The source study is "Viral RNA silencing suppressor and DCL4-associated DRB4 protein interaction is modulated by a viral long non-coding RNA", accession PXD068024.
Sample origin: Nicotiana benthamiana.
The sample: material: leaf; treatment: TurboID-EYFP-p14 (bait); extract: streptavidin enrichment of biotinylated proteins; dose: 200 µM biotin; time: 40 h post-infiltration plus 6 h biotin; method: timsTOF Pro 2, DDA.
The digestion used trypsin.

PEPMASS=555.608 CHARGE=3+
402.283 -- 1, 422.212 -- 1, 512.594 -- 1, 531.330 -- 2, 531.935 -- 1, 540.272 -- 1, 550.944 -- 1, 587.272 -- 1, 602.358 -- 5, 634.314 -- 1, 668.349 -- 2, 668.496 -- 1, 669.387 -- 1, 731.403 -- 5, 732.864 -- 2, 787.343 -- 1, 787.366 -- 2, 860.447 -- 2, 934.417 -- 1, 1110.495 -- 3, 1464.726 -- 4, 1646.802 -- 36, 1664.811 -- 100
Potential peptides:
1. EAEKEAFEEAEKVR - very strong
Modified residues: none
Chemical formula: C71H113N19O27
Theoretical neutral mass: 1663.8053 Da
Explained intensity: 74%
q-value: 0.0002
Residues the ladder does not order: K4-E5, A6-F7, K12-R14
Marked peaks:
y3 402.283
y7-17(2+) 422.212
y13(3+) 512.594
y4 531.330
b5 587.272
y5 602.358
y11(2+) 668.349
y6 731.403
y12(2+) 732.864
b7-18 787.366
y7 860.447
b8 934.417
y12 1464.726
prec 1664.811